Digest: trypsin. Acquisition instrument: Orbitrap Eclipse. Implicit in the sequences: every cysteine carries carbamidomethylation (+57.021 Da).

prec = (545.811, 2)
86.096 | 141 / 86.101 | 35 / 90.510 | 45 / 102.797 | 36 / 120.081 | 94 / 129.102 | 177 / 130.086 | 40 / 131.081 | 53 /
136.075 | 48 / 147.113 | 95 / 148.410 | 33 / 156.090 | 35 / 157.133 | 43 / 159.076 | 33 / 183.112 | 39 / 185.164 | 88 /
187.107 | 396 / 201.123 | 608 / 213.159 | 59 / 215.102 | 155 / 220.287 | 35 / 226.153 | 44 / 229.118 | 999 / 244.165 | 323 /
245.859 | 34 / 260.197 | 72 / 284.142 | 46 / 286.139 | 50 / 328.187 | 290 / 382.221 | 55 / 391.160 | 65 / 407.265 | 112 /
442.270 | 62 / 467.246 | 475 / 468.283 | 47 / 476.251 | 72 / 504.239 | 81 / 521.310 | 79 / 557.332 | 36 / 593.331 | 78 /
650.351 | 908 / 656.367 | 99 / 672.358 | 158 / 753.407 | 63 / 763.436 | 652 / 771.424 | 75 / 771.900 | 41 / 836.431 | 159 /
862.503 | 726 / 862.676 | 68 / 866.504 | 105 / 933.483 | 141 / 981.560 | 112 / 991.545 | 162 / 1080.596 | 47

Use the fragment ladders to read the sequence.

The neutral mass calculated from the precursor m/z 545.811 and charge 2+ is 1089.607 Da.

y series read C-terminus first; origin at water plus a proton (19.018):
y1 147.113: +128.095 = K
y2 260.197: +113.084 = L/I
y3 407.265: +147.068 = F
y? 593.331: +186.066 = possibly W, or A + D, or E + G
y? 650.351: +57.020 = G
y? 763.436: +113.085 = L/I
y? 862.503: +99.067 = V
y? 991.545: +129.042 = E
Remaining mass between the last y ion and MH+: 99.07 = V

The b ions, taken from the N-terminus, build up from a proton (1.007):
b2 229.118: +228.111 = possibly D + L/I, or E + V, or M + P
b3 328.187: +99.069 = V

Reading, N- to C-terminus: VEVLG<gap 186.066>FLK (unresolved stretches are given as masses). I and L are not distinguished.

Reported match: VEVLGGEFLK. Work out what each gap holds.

186.066: GE, 186.064 by calculation
Calculated mass 1089.607 Da; observed 1089.607 Da.

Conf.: very strong, 99%
Fragment assignments:
229.118 → b2
650.351 → y6
862.503 → y8
763.436 → y7
201.123 → a2
328.187 → b3
129.102 → y1-H2O
991.545 → y9
86.096 → immonium L/I
407.265 → y3
147.113 → y1
120.081 → immonium F
185.164 → int. VL-CO
593.331 → y5
260.197 → y2
391.160 → int. GGEF
213.159 → int. VL
382.221 → y7 2+
130.086 → y1-NH3